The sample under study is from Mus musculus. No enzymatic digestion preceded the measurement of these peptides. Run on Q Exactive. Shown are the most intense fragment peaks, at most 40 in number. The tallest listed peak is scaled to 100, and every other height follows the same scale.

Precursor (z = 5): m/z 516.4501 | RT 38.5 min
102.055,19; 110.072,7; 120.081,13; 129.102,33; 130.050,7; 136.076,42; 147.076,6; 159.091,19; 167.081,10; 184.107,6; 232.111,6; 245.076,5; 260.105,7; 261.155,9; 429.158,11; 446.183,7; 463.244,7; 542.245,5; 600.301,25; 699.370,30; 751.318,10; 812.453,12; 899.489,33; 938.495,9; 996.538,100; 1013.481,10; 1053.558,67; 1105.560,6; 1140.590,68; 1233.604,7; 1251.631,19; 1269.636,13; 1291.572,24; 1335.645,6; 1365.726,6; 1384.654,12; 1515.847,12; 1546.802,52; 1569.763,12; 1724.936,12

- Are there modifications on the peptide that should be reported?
  Yes, specifically carbamidomethylation on C21.

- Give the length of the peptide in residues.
  Number of residues: 21.

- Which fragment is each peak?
  996.538 = y8, 1140.590 = y10, 1053.558 = y9, 136.076 = immonium Y, 899.489 = y7, 699.370 = y5, 600.301 = y4, 1291.572 = b10-H2O, 159.091 = immonium W, 1251.631 = y11-H2O, 102.055 = immonium E, 1269.636 = y11, 812.453 = y6, 1384.654 = y12, 429.158 = b3-NH3, 1013.481 = b8-H2O, 260.105 = b2, 446.183 = b3, 110.072 = immonium H, 463.244 = y3, 232.111 = a2, 542.245 = b4-NH3, 245.076 = internal DE

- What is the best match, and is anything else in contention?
  QMWISKQEYDESGPSIVHRKC[Carbamidomethyl]
Reliability: very high, 99%

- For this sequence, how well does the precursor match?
  Theoretical m/z = 516.4494, thus error = +1.4 ppm.

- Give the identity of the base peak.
  That peak, m/z 996.538, is y8: the last 8 residues (PSIVHRKC), charge 1+.